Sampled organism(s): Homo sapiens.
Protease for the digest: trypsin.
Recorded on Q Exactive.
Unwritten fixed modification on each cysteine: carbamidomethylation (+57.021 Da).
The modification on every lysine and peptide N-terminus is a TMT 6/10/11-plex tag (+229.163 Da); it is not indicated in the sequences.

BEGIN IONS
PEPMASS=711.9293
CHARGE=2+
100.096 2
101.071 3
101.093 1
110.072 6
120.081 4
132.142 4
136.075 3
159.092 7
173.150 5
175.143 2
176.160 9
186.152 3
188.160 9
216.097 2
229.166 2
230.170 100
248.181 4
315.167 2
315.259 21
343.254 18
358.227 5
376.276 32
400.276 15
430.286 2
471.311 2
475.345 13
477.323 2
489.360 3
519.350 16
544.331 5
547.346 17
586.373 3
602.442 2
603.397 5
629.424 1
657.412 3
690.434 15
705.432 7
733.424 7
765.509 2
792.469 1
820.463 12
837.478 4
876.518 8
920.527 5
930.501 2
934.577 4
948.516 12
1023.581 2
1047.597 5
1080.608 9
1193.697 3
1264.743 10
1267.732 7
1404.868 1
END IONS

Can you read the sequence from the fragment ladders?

The 2+ precursor ion, m/z 711.9293, has neutral mass 1421.844 Da.

Reading the y ions from the C-terminus, with water plus a proton (19.018) as the start:
y1 376.276: +357.258 = K(+229.16)
y2 475.345: +99.069 = V
y3 603.397: +128.052 = Q
y4 690.434: +87.037 = S
y5 876.518: +186.084 = W
y6 1023.581: +147.063 = F
y7 1080.608: +57.027 = G
MH+ exceeds the last y ion by 342.24, corresponding to L/I with the terminal +229.16

From a start of one proton (1.007), the b ions read from the N-terminal end:
b1 343.254: +342.247 = L/I with the terminal +229.16
b2 400.276: +57.022 = G
b3 547.346: +147.070 = F
b4 733.424: +186.078 = W
b5 820.463: +87.039 = S
b6 948.516: +128.053 = Q
From the end of the b ladder to the whole peptide (MH+, less water): 456.32 = a gap that may be K(+229.16) + V (this step gives no order)

The match is the peptide LGFWSQVK. Its calculated mass is 1421.844 Da. Telling L from I takes more than these masses.

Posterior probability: 99%
Identified fragments: 101.07: immonium Q, 120.08: immonium F, 159.09: immonium W, 216.10: internal SQ, 230.17: cleaved tag, 315.17: internal SQV, 315.26: a1, 343.25: b1, 376.28: y1, 400.28: b2, 475.35: y2, 519.35: a3, 547.35: b3, 586.37: y3-NH3, 603.40: y3, 690.43: y4, 705.43: a4, 733.42: b4, 820.46: b5, 876.52: y5, 930.50: b6-H2O, 948.52: b6, 1023.58: y6, 1080.61: y7